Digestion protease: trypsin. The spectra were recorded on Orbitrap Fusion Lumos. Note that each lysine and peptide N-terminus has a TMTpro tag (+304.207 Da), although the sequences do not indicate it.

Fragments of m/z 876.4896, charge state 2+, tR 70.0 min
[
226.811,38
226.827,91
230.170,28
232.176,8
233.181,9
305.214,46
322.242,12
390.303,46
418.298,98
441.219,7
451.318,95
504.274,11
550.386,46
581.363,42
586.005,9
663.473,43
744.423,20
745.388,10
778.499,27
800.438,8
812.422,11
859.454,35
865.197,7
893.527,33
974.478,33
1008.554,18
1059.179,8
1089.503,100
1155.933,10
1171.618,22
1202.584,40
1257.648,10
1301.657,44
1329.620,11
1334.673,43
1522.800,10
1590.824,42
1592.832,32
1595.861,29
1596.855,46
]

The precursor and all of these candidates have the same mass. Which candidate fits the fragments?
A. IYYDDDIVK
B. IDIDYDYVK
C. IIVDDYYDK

A = IYYDDDIVK.

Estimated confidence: very high
Explained peaks: b6 = 1089.50 | b1 = 418.30 | y1 = 451.32 | y2 = 550.39 | intact tag = 305.21 | a1 = 390.30 | b8 = 1301.66 | y3 = 663.47 | y8 = 1334.67 | b2 = 581.36 | b7 = 1202.58 | b4 = 859.45 | y5 = 893.53 | b5 = 974.48 | y4 = 778.50 | y7 = 1171.62 | b3 = 744.42 | y6 = 1008.55